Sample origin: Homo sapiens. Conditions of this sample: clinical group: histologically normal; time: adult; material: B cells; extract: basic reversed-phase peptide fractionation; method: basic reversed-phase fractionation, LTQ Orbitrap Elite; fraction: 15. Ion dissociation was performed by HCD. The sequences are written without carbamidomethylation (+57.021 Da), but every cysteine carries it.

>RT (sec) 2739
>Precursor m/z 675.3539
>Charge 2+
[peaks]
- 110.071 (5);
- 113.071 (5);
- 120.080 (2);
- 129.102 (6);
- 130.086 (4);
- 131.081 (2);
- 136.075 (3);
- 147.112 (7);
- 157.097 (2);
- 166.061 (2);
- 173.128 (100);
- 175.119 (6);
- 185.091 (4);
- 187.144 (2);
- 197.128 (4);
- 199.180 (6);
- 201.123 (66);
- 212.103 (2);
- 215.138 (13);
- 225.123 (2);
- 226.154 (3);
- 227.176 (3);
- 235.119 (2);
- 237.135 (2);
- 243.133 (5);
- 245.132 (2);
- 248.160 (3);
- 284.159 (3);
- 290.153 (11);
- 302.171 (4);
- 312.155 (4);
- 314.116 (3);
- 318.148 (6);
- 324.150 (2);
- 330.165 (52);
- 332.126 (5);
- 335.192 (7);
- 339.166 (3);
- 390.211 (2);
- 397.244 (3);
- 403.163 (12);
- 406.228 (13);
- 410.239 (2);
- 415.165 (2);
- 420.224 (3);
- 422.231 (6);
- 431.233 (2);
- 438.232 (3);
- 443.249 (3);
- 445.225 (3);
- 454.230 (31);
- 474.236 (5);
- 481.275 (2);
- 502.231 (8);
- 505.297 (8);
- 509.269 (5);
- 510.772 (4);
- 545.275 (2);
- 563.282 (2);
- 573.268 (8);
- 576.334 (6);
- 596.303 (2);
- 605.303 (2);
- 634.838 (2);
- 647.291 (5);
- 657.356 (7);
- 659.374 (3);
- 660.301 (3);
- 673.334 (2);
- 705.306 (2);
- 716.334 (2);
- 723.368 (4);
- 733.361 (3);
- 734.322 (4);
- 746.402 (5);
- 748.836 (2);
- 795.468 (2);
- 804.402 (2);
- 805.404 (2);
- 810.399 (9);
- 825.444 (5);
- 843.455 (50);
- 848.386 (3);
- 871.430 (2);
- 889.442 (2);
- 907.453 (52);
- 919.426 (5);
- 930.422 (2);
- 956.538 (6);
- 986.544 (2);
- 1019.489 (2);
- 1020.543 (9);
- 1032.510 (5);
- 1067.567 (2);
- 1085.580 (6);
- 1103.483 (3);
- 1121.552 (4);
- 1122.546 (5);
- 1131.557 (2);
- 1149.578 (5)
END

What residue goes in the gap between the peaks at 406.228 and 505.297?
The distance between the peaks is 99.069, which fits the residue mass of valine (V), 99.068.

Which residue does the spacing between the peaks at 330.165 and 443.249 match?
Here the gap is 113.084, a match for leucine or isoleucine (L/I) with its residue mass of 113.084.

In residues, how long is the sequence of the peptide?
Residues: 13.

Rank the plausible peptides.
SIELPSM(+15.99)AVASTK
ID confidence: 0.99

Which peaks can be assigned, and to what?
- 129.10: y1-H2O
- 130.09: y1-NH3
- 147.11: y1
- 157.10: int(PS-CO)
- 173.13: a2
- 185.09: int(PS)
- 201.12: b2
- 215.14: int(IE-CO)
- 225.12: int(IE-H2O)
- 243.13: int(IE)
- 248.16: y2
- 302.17: a3
- 312.16: b3-H2O
- 314.12: int(PSM(+15.99)-H2O)
- 318.15: int(M(+15.99)AV)
- 330.17: b3
- 332.13: int(PSM(+15.99))
- 335.19: y3
- 403.16: int(PSM(+15.99)A)
- 406.23: y4
- 422.23: y9-CH4SO++
- 443.25: b4
- 445.23: y9-H2O++
- 454.23: y9++
- 502.23: int(PSM(+15.99)AV)
- 505.30: y5
- 510.77: y10++
- 573.27: int(PSM(+15.99)AVA)
- 576.33: y6
- 659.37: y7-CH4SO
- 723.37: y7
- 746.40: y8-CH4SO
- 810.40: y8
- 843.46: y9-CH4SO
- 889.44: y9-H2O
- 907.45: y9
- 956.54: y10-CH4SO
- 1020.54: y10
- 1085.58: y11-CH4SO
- 1149.58: y11

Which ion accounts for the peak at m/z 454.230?
That peak, m/z 454.230, is y9++: the last 9 residues (PSMAVASTK), charge 2+.

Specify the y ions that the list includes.
y1, y2, y3, y4, y5, y6, y7, y8, y9, y10 and y11.

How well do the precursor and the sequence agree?
The error is +1.8 ppm, given a calculated m/z of 675.3527.

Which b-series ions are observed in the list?
b2, b3 and b4.